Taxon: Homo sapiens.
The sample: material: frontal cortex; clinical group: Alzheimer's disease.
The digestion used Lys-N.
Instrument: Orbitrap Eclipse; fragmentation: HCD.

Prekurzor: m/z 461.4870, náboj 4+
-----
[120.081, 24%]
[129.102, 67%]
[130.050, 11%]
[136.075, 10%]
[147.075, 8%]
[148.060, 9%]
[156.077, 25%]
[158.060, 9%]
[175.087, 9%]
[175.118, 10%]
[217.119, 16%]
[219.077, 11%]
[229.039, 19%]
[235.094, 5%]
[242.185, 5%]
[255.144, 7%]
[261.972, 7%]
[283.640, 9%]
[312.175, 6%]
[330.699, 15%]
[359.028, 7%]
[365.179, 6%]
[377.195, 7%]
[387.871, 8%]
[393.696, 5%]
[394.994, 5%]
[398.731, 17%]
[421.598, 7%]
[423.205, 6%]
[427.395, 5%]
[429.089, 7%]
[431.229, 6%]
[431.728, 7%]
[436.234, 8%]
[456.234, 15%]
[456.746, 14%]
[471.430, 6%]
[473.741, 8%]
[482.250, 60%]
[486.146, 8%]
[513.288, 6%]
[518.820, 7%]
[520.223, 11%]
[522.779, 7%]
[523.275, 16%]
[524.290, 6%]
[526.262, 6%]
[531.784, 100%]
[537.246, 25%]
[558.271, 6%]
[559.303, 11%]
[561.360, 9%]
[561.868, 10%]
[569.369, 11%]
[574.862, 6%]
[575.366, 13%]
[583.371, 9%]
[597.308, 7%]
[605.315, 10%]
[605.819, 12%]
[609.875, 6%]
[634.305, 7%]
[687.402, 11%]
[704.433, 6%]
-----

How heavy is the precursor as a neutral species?
Neutral mass: 1841.919 Da; formula: (m/z − 1.00728) × 4.

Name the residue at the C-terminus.
Arginine, symbol R.

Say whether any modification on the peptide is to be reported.
Yes (oxidation on M1).

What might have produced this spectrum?
M(ox)KFNPFVTSDRSKNR, probability 0.99

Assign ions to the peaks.
120.08 -> F immonium, 175.12 -> y1, 330.70 -> y5^2, 423.21 -> b3, 431.73 -> y7^2, 436.23 -> y11^3, 473.74 -> y8-NH3^2, 482.25 -> y8^2, 520.22 -> b4-NH3, 522.78 -> y9-H2O^2, 523.28 -> y13^3, 531.78 -> y9^2, 537.25 -> b4, 605.32 -> y10^2, 605.82 -> y10^2+i, 634.31 -> b5

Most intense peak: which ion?
Identity of m/z 531.784: y9^2 - the last 9 residues (VTSDRSKNR), charge 2+.

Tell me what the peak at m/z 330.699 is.
It is y5^2 at m/z 330.699: the last 5 residues (RSKNR), charge 2+.

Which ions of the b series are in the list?
b3, b4 and b5.